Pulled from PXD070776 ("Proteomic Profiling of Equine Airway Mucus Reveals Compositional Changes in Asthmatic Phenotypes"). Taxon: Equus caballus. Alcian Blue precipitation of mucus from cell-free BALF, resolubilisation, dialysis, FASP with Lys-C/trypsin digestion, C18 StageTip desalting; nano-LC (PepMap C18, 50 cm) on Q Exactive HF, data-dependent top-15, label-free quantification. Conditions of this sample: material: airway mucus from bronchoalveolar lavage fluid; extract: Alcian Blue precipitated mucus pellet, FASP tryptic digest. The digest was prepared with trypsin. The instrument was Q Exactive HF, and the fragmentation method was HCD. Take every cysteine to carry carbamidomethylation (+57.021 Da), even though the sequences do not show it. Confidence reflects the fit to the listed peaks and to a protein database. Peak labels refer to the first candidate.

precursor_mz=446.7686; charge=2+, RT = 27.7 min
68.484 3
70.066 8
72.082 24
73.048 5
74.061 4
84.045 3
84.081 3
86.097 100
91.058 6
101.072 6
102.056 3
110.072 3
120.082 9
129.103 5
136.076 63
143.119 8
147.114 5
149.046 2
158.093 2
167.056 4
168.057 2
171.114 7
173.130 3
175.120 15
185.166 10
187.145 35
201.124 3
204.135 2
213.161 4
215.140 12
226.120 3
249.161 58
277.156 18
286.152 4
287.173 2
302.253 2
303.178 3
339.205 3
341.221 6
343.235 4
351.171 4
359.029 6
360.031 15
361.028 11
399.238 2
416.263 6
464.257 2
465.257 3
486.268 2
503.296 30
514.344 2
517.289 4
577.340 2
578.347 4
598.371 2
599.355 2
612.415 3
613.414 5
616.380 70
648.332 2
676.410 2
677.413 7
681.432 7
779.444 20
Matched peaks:
- y1 +R, 175.120
- y2 +Q, 303.178
- y3 +L, 416.263
- y4 +S, 503.296
- y5 +L, 616.380
- y6 +Y, 779.444
- b2 +LY, 277.156
- y1-NH3, 158.093
- y2-NH3, 286.152
- y3-NH3, 399.238
- y4-NH3, 486.268
- y5-H2O, 598.371
- y5-NH3, 599.355
- a2, 249.161
- LS-CO internal, 173.130
- LS internal, 201.124
- immonium Q-NH3, 84.045
- immonium L/I, 86.097
- immonium Q, 101.072
- immonium Y, 136.076
Top candidate: LYLSLQR
Confidence: confident
Modifications: none; Formula: C41H69N11O11; Theoretical neutral mass: 891.5178 Da; Precursor error: +5.4 ppm; Intensity explained: 61%; Bonds covered: 6 of 6; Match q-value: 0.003; Neutral mass: 891.523 Da
Likely also present: TLVLLM(ox)GK/2 at m/z 445.78, with y1 147.114, y2 204.135, b2 215.140, y3 351.171, y4 464.257, y5 577.340, y6 676.410